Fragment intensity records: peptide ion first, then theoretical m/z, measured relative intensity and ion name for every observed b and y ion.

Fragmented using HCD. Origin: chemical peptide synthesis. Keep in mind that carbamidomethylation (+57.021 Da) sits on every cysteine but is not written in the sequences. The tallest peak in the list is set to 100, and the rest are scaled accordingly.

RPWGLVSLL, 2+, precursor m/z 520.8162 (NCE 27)
132.10 [34] (y1)
245.19 [25] (y2)
254.16 [7] (b2)
305.68 [2] (b5++)
332.22 [6] (y3)
355.21 [5] (b6++)
398.73 [26] (b7++)
431.29 [1] (y4)
440.24 [2] (b3)
455.27 [7] (b8++)
497.26 [4] (b4)
610.35 [21] (b5)
709.41 [50] (b6)
796.45 [100] (b7)
909.53 [69] (b8)

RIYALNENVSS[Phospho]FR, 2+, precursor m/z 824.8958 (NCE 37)
175.12 [100] (y1)
322.19 [87] (y2)
433.26 [21] (b3)
504.29 [25] (b4)
617.38 [29] (b5)
731.42 [41] (b6)
860.46 [70] (b7)
974.51 [80] (b8)
1073.57 [51] (b9)

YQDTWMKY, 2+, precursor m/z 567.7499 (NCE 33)
182.08 [100] (y1)
292.13 [51] (b2)
310.18 [93] (y2)
407.16 [13] (b3)
441.22 [35] (y3)
477.21 [15] (b7++)
508.20 [7] (b4)
627.30 [20] (y4)
728.34 [21] (y5)
843.37 [67] (y6)
953.42 [9] (b7)
971.43 [28] (y7)

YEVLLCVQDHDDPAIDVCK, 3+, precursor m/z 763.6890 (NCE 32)
136.08 [65] (immonium Y)
147.11 [8] (y1)
293.11 [100] (b2)
307.14 [45] (y2)
392.18 [27] (b3)
406.21 [19] (y3)
505.27 [4] (b4)
521.24 [19] (y4)
585.27 [3] (y10++)
634.32 [5] (y5)
642.78 [2] (y11++)
705.36 [2] (y6)
706.81 [3] (y12++)
756.34 [8] (y13++)
802.41 [34] (y7)
836.36 [22] (y14++)
892.90 [24] (y15++)
917.44 [4] (y8)
949.44 [17] (y16++)
998.98 [14] (y17++)
1032.47 [5] (y9)
1063.50 [2] (y18++)
1169.53 [8] (y10)
1284.55 [6] (y11)
1511.68 [2] (y13)

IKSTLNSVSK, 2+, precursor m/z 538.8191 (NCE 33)
147.11 [9] (y1)
234.14 [13] (y2)
242.19 [11] (b2)
329.22 [3] (b3)
333.21 [5] (y3)
420.25 [7] (y4)
430.27 [1] (b4)
482.28 [28] (y9++)
534.29 [8] (y5)
543.35 [1] (b5)
647.37 [8] (y6)
748.42 [17] (y7)
835.45 [100] (y8)
963.55 [8] (y9)